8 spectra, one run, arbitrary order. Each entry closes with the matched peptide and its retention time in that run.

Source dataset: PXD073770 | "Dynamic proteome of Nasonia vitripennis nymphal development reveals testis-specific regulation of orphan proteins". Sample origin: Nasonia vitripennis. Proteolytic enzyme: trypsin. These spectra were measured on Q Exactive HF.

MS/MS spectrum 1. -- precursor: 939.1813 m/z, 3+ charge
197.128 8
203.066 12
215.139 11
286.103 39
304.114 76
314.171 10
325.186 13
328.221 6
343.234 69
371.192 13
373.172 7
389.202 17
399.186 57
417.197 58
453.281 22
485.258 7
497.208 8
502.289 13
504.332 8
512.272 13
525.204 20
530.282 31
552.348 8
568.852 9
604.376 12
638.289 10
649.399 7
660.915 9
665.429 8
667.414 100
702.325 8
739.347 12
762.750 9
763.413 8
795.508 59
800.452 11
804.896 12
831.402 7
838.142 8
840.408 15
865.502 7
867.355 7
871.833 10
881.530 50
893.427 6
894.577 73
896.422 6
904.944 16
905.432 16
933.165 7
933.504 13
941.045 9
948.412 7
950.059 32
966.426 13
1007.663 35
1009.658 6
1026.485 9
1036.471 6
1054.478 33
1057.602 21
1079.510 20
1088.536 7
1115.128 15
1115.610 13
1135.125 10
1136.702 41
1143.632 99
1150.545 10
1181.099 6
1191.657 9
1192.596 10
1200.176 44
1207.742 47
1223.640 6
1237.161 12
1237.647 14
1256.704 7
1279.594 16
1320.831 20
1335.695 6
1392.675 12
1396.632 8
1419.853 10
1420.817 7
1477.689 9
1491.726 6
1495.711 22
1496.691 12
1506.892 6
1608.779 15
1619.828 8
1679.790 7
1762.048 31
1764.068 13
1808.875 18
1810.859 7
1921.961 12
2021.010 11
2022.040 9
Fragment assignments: y(3) = 343.234; y(6) = 667.414; y(7) = 795.508; y(8) = 894.577; y(9) = 1007.663; y(9)^2+ = 504.332; y(10) = 1136.702; y(10)^2+ = 568.852; y(11) = 1207.742; y(11)^2+ = 604.376; y(12) = 1320.831; y(12)^2+ = 660.915; y(17) = 1762.048; y(17)^2+ = 881.530; y(18)^2+ = 950.059; y(20)^2+ = 1057.602; y(21)^2+ = 1115.128; y(22)^2+ = 1143.632; y(23)^2+ = 1200.176; y(24)^2+ = 1256.704; y(24)^3+ = 838.142; b(2) = 203.066; b(3) = 304.114; b(4) = 417.197; b(5) = 530.282; b(7) = 702.325; b(10) = 1054.478; b(14) = 1396.632; b(15) = 1495.711; b(16) = 1608.779; b(16)^2+ = 804.896; b(17)^2+ = 840.408; b(18) = 1808.875; b(18)^2+ = 904.944; b(19) = 1921.961; b(20) = 2021.010; b(24)^2+ = 1237.161; y(18)-18^2+ = 941.045; y(22)-17^2+ = 1135.125; y(23)-17^2+ = 1191.657; b(3)-18 = 286.103; b(4)-18 = 399.186; b(5)-18 = 512.272; b(10)-18 = 1036.471; b(15)-18 = 1477.689; b(15)-18^2+ = 739.347; b(17)-18^2+ = 831.402; b(18)-17^2+ = 896.422; a(4) = 389.202; a(5) = 502.289; a(10) = 1026.485; p-18^3+ = 933.165; p-17^3+ = 933.504; int(PV) = 197.128; int(TL) = 215.139; int(LAE) = 314.171; int(PNI) = 325.186; int(TLL) = 328.221; int(LGDS) = 373.172; int(KPNI) = 453.281
Candidates, best first: {"SDTLLGDSQHPSASVLAEIVKPNIPVK": "99%"}
RT: 78.2 min

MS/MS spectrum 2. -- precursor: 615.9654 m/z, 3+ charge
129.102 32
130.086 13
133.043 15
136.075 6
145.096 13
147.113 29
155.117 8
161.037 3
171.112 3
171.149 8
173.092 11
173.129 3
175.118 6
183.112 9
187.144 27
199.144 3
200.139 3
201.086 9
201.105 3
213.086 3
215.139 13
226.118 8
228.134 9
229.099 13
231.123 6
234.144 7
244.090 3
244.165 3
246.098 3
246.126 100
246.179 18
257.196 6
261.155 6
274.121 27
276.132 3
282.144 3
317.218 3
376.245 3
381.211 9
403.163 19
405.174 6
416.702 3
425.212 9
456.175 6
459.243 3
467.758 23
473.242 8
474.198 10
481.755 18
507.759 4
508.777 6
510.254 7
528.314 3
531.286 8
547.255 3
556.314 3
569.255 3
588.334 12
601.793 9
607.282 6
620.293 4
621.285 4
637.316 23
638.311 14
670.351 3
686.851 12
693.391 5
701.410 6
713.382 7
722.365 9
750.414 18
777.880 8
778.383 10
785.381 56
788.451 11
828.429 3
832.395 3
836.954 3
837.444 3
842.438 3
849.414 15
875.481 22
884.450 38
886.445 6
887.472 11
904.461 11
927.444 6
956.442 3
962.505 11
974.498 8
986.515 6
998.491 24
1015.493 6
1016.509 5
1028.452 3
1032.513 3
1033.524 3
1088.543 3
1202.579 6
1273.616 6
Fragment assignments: y(1) = 147.113; y(2) = 246.179; y(3) = 317.218; y(7) = 693.391; y(8) = 750.414; y(9) = 887.472; y(10) = 974.498; y(11) = 1088.543; y(12) = 1202.579; y(12)^2+ = 601.793; y(13) = 1273.616; y(13)^2+ = 637.316; y(14)^2+ = 686.851; y(15)^2+ = 722.365; b(2) = 274.121; b(3) = 403.163; b(4) = 474.198; y(1)-18 = 129.102; y(1)-17 = 130.086; y(16)-18^2+ = 777.880; y(16)-17^2+ = 778.383; a(1) = 133.043; a(2) = 246.126; int(AGF) = 276.132
Candidates, best first: {"C[+57.0215]LEAVANNSHGAGFTAVK": "90%"}
RT: 39.1 min

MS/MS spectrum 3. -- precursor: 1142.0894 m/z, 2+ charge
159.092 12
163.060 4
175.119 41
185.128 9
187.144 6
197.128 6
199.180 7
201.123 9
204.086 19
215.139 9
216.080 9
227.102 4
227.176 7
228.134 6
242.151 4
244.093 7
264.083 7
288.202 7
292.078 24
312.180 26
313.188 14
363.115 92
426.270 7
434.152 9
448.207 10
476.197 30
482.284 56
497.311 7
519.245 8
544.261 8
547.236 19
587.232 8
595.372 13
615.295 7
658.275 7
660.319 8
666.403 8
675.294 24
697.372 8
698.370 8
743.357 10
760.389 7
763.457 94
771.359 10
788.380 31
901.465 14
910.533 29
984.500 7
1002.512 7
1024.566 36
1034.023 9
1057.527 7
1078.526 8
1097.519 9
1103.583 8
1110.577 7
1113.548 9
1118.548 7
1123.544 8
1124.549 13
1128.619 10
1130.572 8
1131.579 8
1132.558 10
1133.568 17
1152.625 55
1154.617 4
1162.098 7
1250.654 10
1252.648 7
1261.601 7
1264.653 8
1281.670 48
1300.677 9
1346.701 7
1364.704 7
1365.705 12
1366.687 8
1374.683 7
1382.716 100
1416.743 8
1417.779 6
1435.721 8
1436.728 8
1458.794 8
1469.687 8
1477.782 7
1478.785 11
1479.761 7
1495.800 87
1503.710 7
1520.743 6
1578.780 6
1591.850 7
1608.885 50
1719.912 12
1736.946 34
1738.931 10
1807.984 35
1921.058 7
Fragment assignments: y(1) = 175.119; y(2) = 312.180; y(4) = 482.284; y(5) = 595.372; y(6) = 666.403; y(7) = 763.457; y(8) = 910.533; y(9) = 1024.566; y(10) = 1152.625; y(11) = 1281.670; y(12) = 1382.716; y(13) = 1495.800; y(14) = 1608.885; y(15) = 1736.946; y(16) = 1807.984; y(17) = 1921.058; b(2) = 292.078; b(3) = 363.115; b(4) = 476.197; b(5) = 547.236; b(6) = 675.294; b(7) = 788.380; b(8) = 901.465; b(9) = 1002.512; y(11)-17 = 1264.653; y(12)-18 = 1364.704; y(12)-17 = 1365.705; y(13)-18 = 1477.782; y(13)-17 = 1478.785; y(14)-17 = 1591.850; y(15)-17 = 1719.912; b(6)-17 = 658.275; b(7)-17 = 771.359; b(9)-18 = 984.500; b(10)-18 = 1113.548; b(13)-17 = 1503.710; a(2) = 264.083; a(4) = 448.207; a(5) = 519.245; a(7) = 760.389; p-17^2+ = 1133.568; int(AL) = 185.128; int(LT-28) = 187.144; int(LT-18) = 197.128; int(LL-28) = 199.180; int(LT) = 215.139; int(LL) = 227.176; int(QL) = 242.151; int(LAQ) = 313.188; int(LAQL) = 426.270
Candidates, best first: {"C[+57.0215]MALAQLLTEQNFPAIGIHR": "99%"}
RT: 83.7 min

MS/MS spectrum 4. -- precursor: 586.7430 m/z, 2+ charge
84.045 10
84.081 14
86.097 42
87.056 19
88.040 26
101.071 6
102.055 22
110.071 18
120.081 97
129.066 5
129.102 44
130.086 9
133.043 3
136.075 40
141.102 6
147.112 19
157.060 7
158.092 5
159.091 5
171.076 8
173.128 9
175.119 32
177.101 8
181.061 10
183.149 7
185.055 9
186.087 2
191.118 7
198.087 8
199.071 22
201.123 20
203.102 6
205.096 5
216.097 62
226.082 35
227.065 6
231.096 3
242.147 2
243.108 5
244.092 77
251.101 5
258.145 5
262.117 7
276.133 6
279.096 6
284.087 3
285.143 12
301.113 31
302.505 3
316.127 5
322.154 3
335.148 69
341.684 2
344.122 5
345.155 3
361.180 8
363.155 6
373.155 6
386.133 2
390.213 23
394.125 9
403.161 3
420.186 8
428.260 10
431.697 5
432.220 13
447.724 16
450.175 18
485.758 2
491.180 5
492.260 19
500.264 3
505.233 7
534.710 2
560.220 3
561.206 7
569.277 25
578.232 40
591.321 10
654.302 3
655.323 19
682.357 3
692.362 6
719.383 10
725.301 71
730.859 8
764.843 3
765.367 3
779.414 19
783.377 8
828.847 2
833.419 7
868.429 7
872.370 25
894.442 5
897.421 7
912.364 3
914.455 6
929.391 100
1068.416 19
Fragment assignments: y(1) = 175.119; y(2) = 335.148; y(3) = 450.175; y(4) = 578.232; y(5) = 725.301; y(5)^2+ = 363.155; y(6) = 872.370; y(7) = 929.391; b(2) = 244.092; b(3) = 301.113; y(1)-17 = 158.092; y(4)-18 = 560.220; y(4)-17 = 561.206; y(7)-17 = 912.364; b(2)-18 = 226.082; b(2)-17 = 227.065; b(3)-17 = 284.087; a(1) = 87.056; a(2) = 216.097; int(GF-28) = 177.101; int(GF) = 205.096; int(FQ) = 276.133; imm(E-18) = 84.045; imm(D) = 88.040; imm(Q) = 101.071; imm(E) = 102.055; imm(F) = 120.081; imm(C(cam)) = 133.043
Candidates, best first: {"NEGFFQDC[+57.0215]R": "99%"}
RT: 42.7 min

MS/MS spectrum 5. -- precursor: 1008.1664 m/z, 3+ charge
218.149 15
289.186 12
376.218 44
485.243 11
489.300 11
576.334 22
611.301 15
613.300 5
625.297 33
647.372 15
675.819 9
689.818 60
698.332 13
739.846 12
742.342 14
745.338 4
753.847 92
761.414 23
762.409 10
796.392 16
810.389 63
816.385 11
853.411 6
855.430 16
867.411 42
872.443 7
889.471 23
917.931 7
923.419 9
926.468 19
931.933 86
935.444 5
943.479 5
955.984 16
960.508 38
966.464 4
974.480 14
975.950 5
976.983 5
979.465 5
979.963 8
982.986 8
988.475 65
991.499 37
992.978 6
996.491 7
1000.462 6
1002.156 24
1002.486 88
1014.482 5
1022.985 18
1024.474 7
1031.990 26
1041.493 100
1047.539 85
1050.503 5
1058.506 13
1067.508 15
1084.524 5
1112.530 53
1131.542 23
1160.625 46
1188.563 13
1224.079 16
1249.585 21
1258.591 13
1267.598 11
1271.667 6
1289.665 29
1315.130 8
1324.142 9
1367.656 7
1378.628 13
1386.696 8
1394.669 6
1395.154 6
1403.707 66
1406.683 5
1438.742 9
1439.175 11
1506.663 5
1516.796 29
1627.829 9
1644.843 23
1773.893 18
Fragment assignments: y(2) = 218.149; y(3) = 289.186; y(4) = 376.218; y(5) = 489.300; y(6) = 576.334; y(7) = 647.372; y(8) = 761.414; y(9) = 889.471; y(10) = 960.508; y(11) = 1047.539; y(12) = 1160.625; y(13) = 1289.665; y(14) = 1403.707; y(15) = 1516.796; y(16) = 1644.843; y(17) = 1773.893; y(18)^2+ = 955.984; y(19)^2+ = 991.499; y(21)^2+ = 1084.524; b(4) = 485.243; b(5) = 613.300; b(6) = 742.342; b(7) = 855.430; b(8) = 926.468; b(9) = 1041.493; b(10) = 1112.530; b(11) = 1249.585; b(11)^2+ = 625.297; b(12) = 1378.628; b(12)^2+ = 689.818; b(13)^2+ = 753.847; b(14)^2+ = 810.389; b(15)^2+ = 867.411; b(16)^2+ = 931.933; b(17)^2+ = 988.475; b(18)^2+ = 1031.990; b(19)^2+ = 1067.508; b(20)^2+ = 1131.542; b(21)^2+ = 1188.563; b(22)^2+ = 1224.079; b(23)^2+ = 1267.598; b(24)^2+ = 1324.142; b(25)^2+ = 1367.656; y(9)-17 = 872.443; y(10)-17 = 943.479; y(16)-17 = 1627.829; y(19)-17^2+ = 982.986; b(9)-17 = 1024.474; b(13)-17^2+ = 745.338; b(16)-17^2+ = 923.419; b(17)-18^2+ = 979.465; b(17)-17^2+ = 979.963; b(18)-18^2+ = 1022.985; b(19)-18^2+ = 1058.506; b(23)-18^2+ = 1258.591; b(24)-18^2+ = 1315.130; b(26)-17^2+ = 1394.669; p-18^3+ = 1002.156; p-17^3+ = 1002.486
Candidates, best first: {"RQAEQELADAHEQLNELSAQNASISAAK": "99%"}
RT: 54.7 min

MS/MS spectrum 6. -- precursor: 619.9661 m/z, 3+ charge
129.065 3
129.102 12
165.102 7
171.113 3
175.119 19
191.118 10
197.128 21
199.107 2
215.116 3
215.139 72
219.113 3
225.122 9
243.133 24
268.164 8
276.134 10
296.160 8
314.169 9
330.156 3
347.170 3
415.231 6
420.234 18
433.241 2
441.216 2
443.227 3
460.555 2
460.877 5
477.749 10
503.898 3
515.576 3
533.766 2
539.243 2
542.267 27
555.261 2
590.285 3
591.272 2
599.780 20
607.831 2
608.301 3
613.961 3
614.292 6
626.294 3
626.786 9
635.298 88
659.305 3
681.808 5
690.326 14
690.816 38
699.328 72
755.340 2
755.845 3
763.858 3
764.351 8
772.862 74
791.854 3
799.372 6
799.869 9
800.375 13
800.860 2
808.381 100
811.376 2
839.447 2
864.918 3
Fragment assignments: y(1) = 175.119; y(3) = 441.216; y(4) = 555.261; y(6) = 839.447; y(6)^2+ = 420.234; y(7)^2+ = 477.749; y(8)^2+ = 542.267; y(9)^2+ = 599.780; y(10)^2+ = 635.298; y(11)^2+ = 699.328; y(12)^2+ = 772.862; y(12)^3+ = 515.576; y(13)^2+ = 808.381; y(14)^2+ = 864.918; b(2) = 243.133; b(3) = 314.169; y(9)-17^2+ = 591.272; y(10)-18^2+ = 626.294; y(10)-17^2+ = 626.786; y(11)-18^2+ = 690.326; y(11)-17^2+ = 690.816; y(12)-18^2+ = 763.858; y(12)-17^2+ = 764.351; y(13)-18^2+ = 799.372; y(13)-17^2+ = 799.869; b(2)-18 = 225.122; b(3)-18 = 296.160; b(4)-18 = 443.227; a(2) = 215.139; p-18^3+ = 613.961; p-17^3+ = 614.292; int(AF-28) = 191.118; int(AF) = 219.113; int(FQ) = 276.134; int(AFQ) = 347.170; y(13)-17^2+ 13C = 800.375
Candidates, best first: {"ELAFQADEDRKNHER": "99%"}
RT: 19.2 min

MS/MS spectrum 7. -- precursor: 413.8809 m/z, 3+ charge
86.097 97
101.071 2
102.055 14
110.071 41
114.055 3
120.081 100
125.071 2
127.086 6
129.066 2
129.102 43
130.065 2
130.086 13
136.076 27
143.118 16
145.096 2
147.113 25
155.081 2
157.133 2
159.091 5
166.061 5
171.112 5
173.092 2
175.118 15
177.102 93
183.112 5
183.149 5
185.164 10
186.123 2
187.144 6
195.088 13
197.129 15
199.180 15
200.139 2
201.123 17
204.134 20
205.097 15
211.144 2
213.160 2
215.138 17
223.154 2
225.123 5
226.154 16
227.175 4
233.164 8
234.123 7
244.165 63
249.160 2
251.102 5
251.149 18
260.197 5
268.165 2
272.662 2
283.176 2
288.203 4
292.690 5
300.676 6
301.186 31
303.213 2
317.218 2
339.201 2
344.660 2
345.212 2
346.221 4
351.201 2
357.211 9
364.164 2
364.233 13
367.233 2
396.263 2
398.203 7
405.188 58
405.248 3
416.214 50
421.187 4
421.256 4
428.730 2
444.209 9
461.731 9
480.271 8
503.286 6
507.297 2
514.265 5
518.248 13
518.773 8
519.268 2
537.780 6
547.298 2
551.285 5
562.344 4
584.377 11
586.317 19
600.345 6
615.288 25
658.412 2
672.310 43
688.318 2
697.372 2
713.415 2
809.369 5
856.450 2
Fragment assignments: y(1) = 147.113; y(2) = 204.134; y(3) = 364.164; y(4) = 421.187; y(6) = 615.288; y(7) = 672.310; y(8) = 809.369; y(8)^2+ = 405.188; y(9)^2+ = 461.731; b(2) = 205.097; y(1)-18 = 129.102; y(1)-17 = 130.086; y(2)-18 = 186.123; a(2) = 177.102; int(GP-28) = 127.086; int(GP) = 155.081; int(HG) = 195.088; int(LL-28) = 199.180; int(LH-28) = 223.154; int(LL) = 227.175; int(LH) = 251.149; int(LLH) = 364.233; int(LLHG) = 421.256; imm(L/I) = 86.097; imm(H) = 110.071; imm(F) = 120.081
Candidates, best first: {"GFLLHGPPGC[+57.0215]GK": "99%"}
RT: 39.4 min

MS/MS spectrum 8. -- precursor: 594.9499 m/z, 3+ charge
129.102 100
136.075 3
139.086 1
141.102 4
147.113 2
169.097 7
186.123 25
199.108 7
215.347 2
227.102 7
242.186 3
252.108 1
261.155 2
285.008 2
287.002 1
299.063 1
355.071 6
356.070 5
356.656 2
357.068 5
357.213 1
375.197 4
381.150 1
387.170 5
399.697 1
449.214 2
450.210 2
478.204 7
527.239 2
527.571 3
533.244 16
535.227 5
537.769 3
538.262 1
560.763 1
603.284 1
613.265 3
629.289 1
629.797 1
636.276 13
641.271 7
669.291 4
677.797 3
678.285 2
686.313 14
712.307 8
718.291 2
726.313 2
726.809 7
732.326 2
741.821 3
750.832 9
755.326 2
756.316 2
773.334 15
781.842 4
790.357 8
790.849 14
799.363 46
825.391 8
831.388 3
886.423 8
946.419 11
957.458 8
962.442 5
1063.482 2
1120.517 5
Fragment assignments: y(1) = 147.113; y(2) = 261.155; y(3) = 375.197; y(4) = 535.227; y(5) = 636.276; y(6) = 773.334; y(6)^2+ = 387.170; y(7) = 886.423; y(8) = 957.458; y(9) = 1120.517; y(9)^2+ = 560.763; y(10)^2+ = 629.289; y(12)^2+ = 686.313; y(13)^2+ = 750.832; y(14)^2+ = 799.363; y(14)^3+ = 533.244; b(2) = 186.123; b(9)^2+ = 449.214; y(1)-18 = 129.102; y(6)-18 = 755.326; y(12)-17^2+ = 677.797; y(14)-18^2+ = 790.357; y(14)-17^2+ = 790.849; b(2)-17 = 169.097; int(PE-28) = 199.108; int(PE) = 227.102; int(GGH) = 252.108; int(EGGH) = 381.150; int(PEGGH) = 478.204; imm(Y) = 136.075
Candidates, best first: {"GKPEGGHYALHTC[+57.0215]NNK": "99%"}
RT: 11.1 min